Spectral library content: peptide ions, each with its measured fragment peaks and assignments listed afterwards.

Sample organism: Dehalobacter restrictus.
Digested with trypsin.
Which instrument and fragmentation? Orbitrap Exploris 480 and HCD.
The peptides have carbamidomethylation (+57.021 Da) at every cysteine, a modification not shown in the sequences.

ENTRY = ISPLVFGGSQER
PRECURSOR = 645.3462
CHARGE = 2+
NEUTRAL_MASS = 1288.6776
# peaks
[120.081, 19] [imm F]
[157.097, 13] [int SP-CO]
[173.128, 69] [a_2]
[175.119, 63] [y_1]
[183.149, 327] [int PL-CO]
[185.092, 33] [int SP]
[185.165, 23] [int LV-CO]
[201.123, 52] [b_2]
[211.144, 492] [int PL]
[213.160, 13] [int LV]
[269.186, 13]
[280.166, 85] [b_3-H2O]
[282.217, 20]
[287.135, 11] [y_2-NH3]
[298.176, 134] [b_3]
[304.162, 11] [y_2]
[310.213, 200] [int PLV]
[369.250, 16]
[379.233, 12]
[383.265, 39] [a_4]
[390.685, 13] [y_7++]
[397.244, 63] [int SPLV]
[411.260, 47] [b_4]
[429.284, 26]
[457.282, 28] [int PLVF]
[482.332, 11] [a_5]
[510.329, 26] [b_5]
[519.252, 24] [y_4]
[544.312, 11]
[545.287, 108] [y_10++]
[576.273, 100] [y_5]
[616.268, 13] [y_6-NH3]
[633.294, 463] [y_6]
[762.352, 12] [y_7-H2O]
[763.337, 29] [y_7-NH3]
[780.362, 1000] [y_7]
[879.431, 611] [y_8]
[992.515, 167] [y_9]
[1089.567, 163] [y_10]
[1176.603, 33] [y_11]
Est. probability: 99%

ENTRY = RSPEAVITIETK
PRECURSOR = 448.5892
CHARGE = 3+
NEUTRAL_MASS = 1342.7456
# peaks
[110.071, 85]
[120.081, 107]
[129.102, 223] [y_1-H2O]
[130.086, 57] [y_1-NH3]
[136.076, 45]
[143.118, 48]
[147.113, 131] [y_1]
[157.102, 92]
[157.134, 49]
[169.133, 43]
[175.119, 43]
[185.165, 59]
[187.144, 211] [int IT-CO]
[197.129, 48] [int IT-H2O]
[200.139, 172]
[215.139, 162] [int IT]
[221.092, 172]
[230.150, 46] [y_2-H2O]
[244.141, 62] [b_2]
[244.166, 59]
[248.161, 302] [y_2]
[302.085, 57]
[310.213, 51]
[319.111, 58]
[344.181, 64] [int TIE]
[359.192, 227] [y_3-H2O]
[377.203, 139] [y_3]
[442.241, 50] [a_4]
[470.236, 492] [b_4]
[490.287, 195] [y_4]
[513.278, 226] [a_5]
[541.273, 1000] [b_5]
[591.335, 510] [y_5]
[612.346, 351] [a_6]
[640.341, 661] [b_6]
[686.407, 49] [y_6-H2O]
[698.323, 49]
[704.418, 295] [y_6]
[725.429, 53] [a_7]
[753.423, 52] [b_7]
Est. probability: 99%

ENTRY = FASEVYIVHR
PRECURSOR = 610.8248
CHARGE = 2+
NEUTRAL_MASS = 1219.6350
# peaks
[110.071, 59] [imm H]
[111.395, 33]
[120.081, 969] [imm F]
[136.076, 64] [imm Y]
[159.076, 31] [int AS]
[175.119, 269] [y_1]
[189.087, 70] [int SE-CO]
[191.118, 529] [a_2]
[199.072, 31] [int SE-H2O]
[217.082, 234] [int SE]
[219.113, 388] [b_2]
[252.146, 34]
[270.109, 57] [int ASE-H2O]
[288.118, 43] [int ASE]
[288.135, 83] [b_3-H2O]
[295.152, 64] [y_2-NH3]
[306.145, 111] [b_3]
[312.178, 174] [y_2]
[316.150, 109] [int SEV]
[344.201, 35] [y_5++]
[387.187, 37] [int ASEV]
[389.182, 35]
[393.735, 45] [y_6++]
[394.216, 40] [y_3-NH3]
[411.246, 265] [y_3]
[417.177, 108] [b_4-H2O]
[435.187, 72] [b_4]
[479.213, 40] [int SEVY]
[501.772, 60] [y_8++]
[506.261, 34]
[524.330, 337] [y_4]
[537.291, 34] [y_9++]
[670.369, 44] [y_5-NH3]
[687.393, 1000] [y_5]
[786.461, 505] [y_6]
[915.504, 232] [y_7]
[984.527, 43] [y_8-H2O]
[985.517, 50] [y_8-NH3]
[1002.536, 770] [y_8]
[1073.573, 184] [y_9]
Est. probability: 99%

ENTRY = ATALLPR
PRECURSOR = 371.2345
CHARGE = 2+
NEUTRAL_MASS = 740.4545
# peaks
[110.060, 67]
[110.071, 24]
[111.044, 27]
[120.081, 35]
[127.087, 97]
[129.055, 45]
[129.102, 80]
[130.086, 46]
[136.076, 28]
[145.097, 451] [a_2]
[147.113, 48]
[155.081, 281] [b_2-H2O]
[157.133, 164] [int AL-CO]
[158.092, 22] [y_1-NH3]
[173.092, 282] [b_2]
[175.119, 135] [y_1]
[181.097, 33]
[185.129, 89] [int AL]
[226.119, 177] [b_3-H2O]
[244.129, 22] [b_3]
[255.146, 238] [y_2-NH3]
[268.190, 34]
[270.194, 28]
[272.172, 278] [y_2]
[285.010, 36]
[299.172, 29]
[303.708, 25]
[336.879, 23]
[339.700, 43]
[355.070, 29]
[368.229, 40] [y_3-NH3]
[385.256, 388] [y_3]
[459.293, 42]
[498.340, 598] [y_4]
[558.360, 64]
[569.377, 1000] [y_5]
[652.415, 22] [y_6-H2O]
[670.425, 76] [y_6]
[678.394, 27]
[680.408, 46]
Est. probability: 99%

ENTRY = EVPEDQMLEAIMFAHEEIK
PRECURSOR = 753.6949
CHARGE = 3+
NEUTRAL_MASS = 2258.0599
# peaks
[120.081, 333] [imm F]
[129.102, 144] [y_1-H2O]
[130.086, 107] [y_1-NH3]
[147.113, 214] [y_1]
[169.134, 192] [int VP-CO]
[183.113, 332]
[197.129, 132] [int VP]
[199.108, 200] [int PE-CO]
[201.123, 1000] [a_2]
[211.108, 87] [b_2-H2O]
[227.103, 219] [int PE]
[229.119, 148] [b_2]
[244.093, 117] [int DQ]
[260.197, 155] [y_2]
[342.130, 267] [int PED]
[470.188, 264] [int PEDQ]
[502.747, 96] [y_8++]
[518.282, 112] [y_4]
[525.230, 112]
[601.229, 287] [int PEDQM]
[655.341, 265] [y_5]
[677.657, 107] [y_17+++]
[714.312, 165] [int PEDQML]
[726.377, 271] [y_6]
[745.297, 89]
[769.423, 101]
[843.354, 207]
[858.381, 103]
[868.488, 119]
[873.446, 435] [y_7]
[886.389, 90]
[894.421, 113] [y_15-NH3++]
[914.391, 341]
[1004.487, 541] [y_8]
[1007.503, 156]
[1027.476, 123]
[1117.571, 182] [y_9]
[1188.609, 230] [y_10]
[1317.650, 215] [y_11]
[1430.736, 141] [y_12]
Est. probability: 99%